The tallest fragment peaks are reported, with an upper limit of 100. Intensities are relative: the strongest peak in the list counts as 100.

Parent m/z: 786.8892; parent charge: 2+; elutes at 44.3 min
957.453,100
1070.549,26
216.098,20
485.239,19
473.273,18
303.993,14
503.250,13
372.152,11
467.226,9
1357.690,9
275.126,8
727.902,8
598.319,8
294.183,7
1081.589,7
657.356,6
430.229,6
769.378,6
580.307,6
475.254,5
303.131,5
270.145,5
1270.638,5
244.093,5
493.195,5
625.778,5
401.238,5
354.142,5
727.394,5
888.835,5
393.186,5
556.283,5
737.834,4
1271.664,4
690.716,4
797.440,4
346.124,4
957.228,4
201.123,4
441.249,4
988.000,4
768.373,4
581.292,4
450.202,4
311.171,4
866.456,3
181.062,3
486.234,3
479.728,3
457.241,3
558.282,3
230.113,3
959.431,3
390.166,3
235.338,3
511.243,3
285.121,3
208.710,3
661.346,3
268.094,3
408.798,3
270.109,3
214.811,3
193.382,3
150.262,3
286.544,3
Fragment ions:
473.273 → y5
957.453 → y9
1070.549 → y10 +I
1357.690 → y13 +SSI
216.098 → b2 +SQ
303.131 → b3 +S
390.166 → b4 +S
503.250 → b5 +I
285.121 → b3-18
372.152 → b4-18
485.239 → b5-18
598.319 → b6-18
475.254 → a5
201.123 → internal SI
230.113 → internal AAS
401.238 → internal SSII
Best hit: SQSSIIPEEEPAASK (probable)
Mods: none
Share of listed intensity explained: 53%
Backbone bonds with an ion: 6 of 14
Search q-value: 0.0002
Protein match: SWI/SNF-related matrix-associated actin-dependent regulator of chromatin subfamily E member 1 (SMARCE1, A5PKF6)
Measured neutral mass: 1571.764 Da
Residues whose order the peaks leave open: S1-Q2, P7-E10, P11-K15

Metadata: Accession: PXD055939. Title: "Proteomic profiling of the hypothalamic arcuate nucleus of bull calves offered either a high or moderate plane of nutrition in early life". The material is from Bos taurus. Sample conditions: material: hypothalamic arcuate nucleus. The protease used was trypsin. Instrument = Q Exactive HF; fragmentation = HCD.